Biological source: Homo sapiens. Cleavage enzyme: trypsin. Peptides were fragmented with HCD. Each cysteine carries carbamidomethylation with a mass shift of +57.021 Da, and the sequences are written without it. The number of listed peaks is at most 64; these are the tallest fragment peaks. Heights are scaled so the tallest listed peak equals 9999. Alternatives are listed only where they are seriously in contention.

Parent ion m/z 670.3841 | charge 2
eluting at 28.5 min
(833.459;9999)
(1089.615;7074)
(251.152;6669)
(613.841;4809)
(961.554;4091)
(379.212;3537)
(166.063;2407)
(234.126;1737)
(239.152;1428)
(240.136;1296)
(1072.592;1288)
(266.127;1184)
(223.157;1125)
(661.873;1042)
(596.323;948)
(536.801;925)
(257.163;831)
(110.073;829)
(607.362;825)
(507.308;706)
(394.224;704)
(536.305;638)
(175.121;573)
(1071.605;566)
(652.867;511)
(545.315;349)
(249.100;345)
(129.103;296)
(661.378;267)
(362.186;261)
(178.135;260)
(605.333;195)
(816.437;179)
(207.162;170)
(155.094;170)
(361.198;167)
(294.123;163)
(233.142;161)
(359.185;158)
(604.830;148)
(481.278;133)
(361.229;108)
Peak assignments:
* 110.073 = imm H
* 175.121 = y1
* 223.157 = a2
* 233.142 = b2-H2O
* 251.152 = b2
* 257.163 = y2-NH3
* 266.127 = internal-HQ
* 361.198 = b3-H2O
* 362.186 = b3-NH3
* 379.212 = b3
* 394.224 = internal-HQK
* 481.278 = y8 2+
* 507.308 = b4
* 536.305 = y9-H2O 2+
* 536.801 = y9-NH3 2+
* 545.315 = y9 2+
* 604.830 = y10-H2O 2+
* 605.333 = y10-NH3 2+
* 607.362 = y5
* 613.841 = y10 2+
* 661.378 = parent-H2O 2+
* 661.873 = parent-NH3 2+
* 816.437 = y7-NH3
* 833.459 = y7
* 961.554 = y8
* 1071.605 = y9-H2O
* 1072.592 = y9-NH3
* 1089.615 = y9
Shortlist:
#1 IHQKPEFVSVR (confidence 0.99)
Chemical formula: C61H98N18O16; Calculated mass: 1338.7408 Da; Cleavages seen: 6 of 10; Protein match: Beta-1,3-galactosyl-O-glycosyl-glycoprotein beta-1,6-N-acetylglucosaminyltransferase (GCNT1, Q02742); Residues: 34-44; Species: Homo sapiens; Order taken from the database: P5-E6, F7-V10